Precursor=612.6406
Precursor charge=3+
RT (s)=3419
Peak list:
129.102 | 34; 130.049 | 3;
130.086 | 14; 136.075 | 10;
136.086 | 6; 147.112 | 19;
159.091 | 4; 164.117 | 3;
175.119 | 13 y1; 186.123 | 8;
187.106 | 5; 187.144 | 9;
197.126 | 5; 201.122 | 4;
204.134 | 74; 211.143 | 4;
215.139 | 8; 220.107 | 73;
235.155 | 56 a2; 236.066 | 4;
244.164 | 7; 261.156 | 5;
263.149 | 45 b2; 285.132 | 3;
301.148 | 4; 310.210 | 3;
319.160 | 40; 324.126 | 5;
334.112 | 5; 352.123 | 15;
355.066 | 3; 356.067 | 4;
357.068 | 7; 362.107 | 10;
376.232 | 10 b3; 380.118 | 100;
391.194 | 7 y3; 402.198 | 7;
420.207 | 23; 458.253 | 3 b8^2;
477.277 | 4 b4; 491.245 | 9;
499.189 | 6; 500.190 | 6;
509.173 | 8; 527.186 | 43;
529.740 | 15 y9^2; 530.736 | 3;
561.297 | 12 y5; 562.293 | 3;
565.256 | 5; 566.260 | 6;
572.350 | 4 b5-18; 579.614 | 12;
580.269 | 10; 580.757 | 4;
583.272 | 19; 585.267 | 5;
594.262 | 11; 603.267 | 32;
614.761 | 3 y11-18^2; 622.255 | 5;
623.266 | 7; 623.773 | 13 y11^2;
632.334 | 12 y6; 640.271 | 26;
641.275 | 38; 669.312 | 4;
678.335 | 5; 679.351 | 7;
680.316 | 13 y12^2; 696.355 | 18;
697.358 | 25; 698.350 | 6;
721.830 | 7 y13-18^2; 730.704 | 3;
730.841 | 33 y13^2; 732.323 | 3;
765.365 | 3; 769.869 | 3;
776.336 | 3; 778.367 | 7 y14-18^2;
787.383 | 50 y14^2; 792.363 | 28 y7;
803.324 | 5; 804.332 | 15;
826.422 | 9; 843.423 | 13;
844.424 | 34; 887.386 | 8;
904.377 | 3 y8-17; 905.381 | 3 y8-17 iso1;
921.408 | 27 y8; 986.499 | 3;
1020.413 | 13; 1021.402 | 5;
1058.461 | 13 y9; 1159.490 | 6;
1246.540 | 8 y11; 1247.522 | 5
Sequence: (+26)-VHITLSTHEC(cam)AGLSER - 0.70

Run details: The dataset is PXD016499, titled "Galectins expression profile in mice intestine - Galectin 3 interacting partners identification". This sample is of Mus musculus origin. Experimental condition: strain: C57BL/6; material: jejunum enterocytes. For digestion, trypsin was used. These are HCD spectra.